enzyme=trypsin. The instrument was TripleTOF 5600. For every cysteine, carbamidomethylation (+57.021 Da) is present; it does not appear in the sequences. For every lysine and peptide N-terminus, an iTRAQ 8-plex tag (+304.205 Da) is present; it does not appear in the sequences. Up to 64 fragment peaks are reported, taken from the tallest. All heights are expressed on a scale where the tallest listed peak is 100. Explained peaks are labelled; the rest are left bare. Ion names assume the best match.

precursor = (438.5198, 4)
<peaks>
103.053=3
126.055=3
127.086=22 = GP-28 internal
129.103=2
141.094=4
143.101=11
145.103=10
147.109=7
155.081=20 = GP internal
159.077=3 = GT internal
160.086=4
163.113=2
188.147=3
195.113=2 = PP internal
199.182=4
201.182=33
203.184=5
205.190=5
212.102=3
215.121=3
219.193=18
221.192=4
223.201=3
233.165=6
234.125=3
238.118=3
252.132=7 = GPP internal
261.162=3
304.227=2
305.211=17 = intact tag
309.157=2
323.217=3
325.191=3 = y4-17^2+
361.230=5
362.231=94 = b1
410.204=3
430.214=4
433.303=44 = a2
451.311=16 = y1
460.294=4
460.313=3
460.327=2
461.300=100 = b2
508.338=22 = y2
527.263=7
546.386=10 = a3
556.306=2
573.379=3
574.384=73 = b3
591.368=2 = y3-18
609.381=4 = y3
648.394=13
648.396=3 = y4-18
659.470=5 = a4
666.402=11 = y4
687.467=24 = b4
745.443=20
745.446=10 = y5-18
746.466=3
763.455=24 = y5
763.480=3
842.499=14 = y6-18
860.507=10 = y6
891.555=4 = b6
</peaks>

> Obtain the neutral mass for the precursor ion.
That works out to 1750.050 Da: (m/z − 1.00728) × 4.

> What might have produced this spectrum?
GVLLFGPPGTGK
Posterior probability: 0.99
Close rivals: none in contention